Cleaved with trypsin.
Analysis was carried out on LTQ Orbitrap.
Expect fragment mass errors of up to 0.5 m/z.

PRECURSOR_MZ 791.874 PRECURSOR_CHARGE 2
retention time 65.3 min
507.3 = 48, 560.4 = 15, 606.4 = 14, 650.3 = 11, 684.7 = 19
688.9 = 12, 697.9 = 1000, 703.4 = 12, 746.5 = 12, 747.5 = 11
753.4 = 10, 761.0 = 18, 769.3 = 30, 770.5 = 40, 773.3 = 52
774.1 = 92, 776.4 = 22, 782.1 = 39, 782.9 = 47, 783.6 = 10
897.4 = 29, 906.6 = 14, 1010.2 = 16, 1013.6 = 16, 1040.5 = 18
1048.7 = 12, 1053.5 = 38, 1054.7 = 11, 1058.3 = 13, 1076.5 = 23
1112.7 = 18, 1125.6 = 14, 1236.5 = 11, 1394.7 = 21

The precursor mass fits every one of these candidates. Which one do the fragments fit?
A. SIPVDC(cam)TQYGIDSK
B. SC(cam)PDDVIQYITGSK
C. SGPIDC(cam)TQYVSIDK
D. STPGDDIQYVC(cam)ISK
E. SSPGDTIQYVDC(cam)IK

Answer: D, STPGDDIQYVC(cam)ISK.

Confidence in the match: near certain, 99%
What each peak is: 507.3 y4; 697.9 y12^2; 769.3 y6; 782.9 p-H2O^2; 897.4 y7; 1076.5 b10; 1236.5 b11; 1394.7 y12